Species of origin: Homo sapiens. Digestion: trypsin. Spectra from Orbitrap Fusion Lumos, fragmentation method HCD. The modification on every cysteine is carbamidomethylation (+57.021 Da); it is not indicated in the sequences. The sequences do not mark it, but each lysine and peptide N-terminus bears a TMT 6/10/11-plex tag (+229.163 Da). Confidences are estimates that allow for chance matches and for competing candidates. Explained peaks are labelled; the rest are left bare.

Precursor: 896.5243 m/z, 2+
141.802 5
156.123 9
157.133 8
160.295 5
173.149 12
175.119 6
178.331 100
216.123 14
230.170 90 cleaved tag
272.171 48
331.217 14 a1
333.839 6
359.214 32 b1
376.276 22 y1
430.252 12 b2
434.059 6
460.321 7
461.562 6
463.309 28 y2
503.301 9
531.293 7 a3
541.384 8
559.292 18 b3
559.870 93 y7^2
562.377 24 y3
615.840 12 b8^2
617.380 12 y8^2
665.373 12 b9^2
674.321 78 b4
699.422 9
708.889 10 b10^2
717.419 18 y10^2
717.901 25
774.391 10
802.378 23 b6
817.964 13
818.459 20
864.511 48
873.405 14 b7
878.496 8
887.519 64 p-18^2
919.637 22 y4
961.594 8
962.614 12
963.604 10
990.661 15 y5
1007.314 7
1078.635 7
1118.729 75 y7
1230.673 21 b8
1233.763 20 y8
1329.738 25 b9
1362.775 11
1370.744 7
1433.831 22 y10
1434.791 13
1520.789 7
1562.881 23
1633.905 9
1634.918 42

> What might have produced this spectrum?
EAEDGAAKVSK
Est. probability: 99%

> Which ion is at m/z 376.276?
m/z 376.276 corresponds to y1, i.e. the last residue (K), charge 1+.

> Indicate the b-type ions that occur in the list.
b1, b2, b3, b4, b6, b7, b8, b9 and b10.